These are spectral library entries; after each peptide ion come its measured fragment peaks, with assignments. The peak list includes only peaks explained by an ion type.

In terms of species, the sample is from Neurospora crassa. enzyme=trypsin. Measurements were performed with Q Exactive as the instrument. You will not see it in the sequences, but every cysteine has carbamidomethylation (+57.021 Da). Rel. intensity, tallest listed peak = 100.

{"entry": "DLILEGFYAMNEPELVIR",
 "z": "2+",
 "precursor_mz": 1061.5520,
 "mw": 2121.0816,
 "msms": [[229.119, 100, "b2"], [726.453, 80, "y6"], [342.203, 77, "b3"], [201.123, 50, "a2"], [1171.616, 48, "y10"], [1100.583, 41, "y9"], [1334.678, 37, "y11"], [175.120, 32, "y1"], [120.081, 32, "Imm-F"], [136.076, 30, "Imm-Y"], [969.544, 29, "y8"], [1538.767, 29, "y13"], [288.203, 21, "y2"], [243.133, 20, "int(LE)"], [227.176, 18, "int(LI)"], [300.155, 17, "int(LEG)"], [500.357, 16, "y4"], [199.181, 15, "int(LI-CO)"], [855.494, 13, "y7"], [387.272, 12, "y3"], [215.139, 11, "int(LE-CO)"], [227.104, 10, "int(EP)"], [340.187, 8, "int(PEL)"], [455.288, 7, "b4"], [1481.744, 7, "y12"], [158.093, 6, "y1-NH3"], [199.108, 4, "int(EP-CO)"], [213.160, 4, "int(LV)"], [641.351, 4, "b6"], [244.095, 4, "int(NE)"], [334.140, 4, "int(EGF)"], [439.255, 3, "int(PELV)"], [324.192, 3, "b3-H2O"], [356.220, 3, "int(ILE)"], [271.177, 3, "y2-NH3"], [104.053, 3, "Imm-M"]]}
ID confidence: 99%

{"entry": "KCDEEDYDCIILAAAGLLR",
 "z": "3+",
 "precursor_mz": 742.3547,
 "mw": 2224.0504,
 "msms": [[671.422, 100, "y7"], [784.506, 84, "y8"], [600.385, 66, "y6"], [136.076, 50, "Imm-Y"], [458.310, 47, "y4"], [897.590, 46, "y9"], [529.348, 39, "y5"], [175.120, 39, "y1"], [777.274, 26, "b6"], [133.044, 19, "Imm-C(cam)"], [1215.397, 17, "b9"], [288.204, 16, "y2"], [1055.363, 16, "b8"], [199.181, 15, "int(II-CO)"], [1328.476, 14, "b10"], [271.178, 13, "y2-NH3"], [227.176, 12, "int(II)"], [940.336, 12, "b7"], [279.099, 10, "int(DY)"], [276.065, 10, "int(CD)"], [185.129, 9, "int(LA)"], [662.248, 8, "b5"], [313.188, 7, "int(AAGL)"], [242.151, 7, "int(AGL)"], [401.289, 6, "y3"], [528.187, 6, "b8++"], [158.093, 6, "y1-NH3"], [251.103, 6, "int(DY-CO)"], [533.202, 5, "b4"], [157.134, 5, "int(LA-CO)"], [256.166, 5, "int(LAA)"], [1010.674, 5, "y10"], [441.286, 4, "y4-NH3"], [759.266, 4, "b6-H2O"], [404.160, 4, "b3"], [439.128, 4, "int(YDC)"], [200.104, 4, "int(AAG)"], [608.203, 4, "b9++"]]}
ID confidence: 99%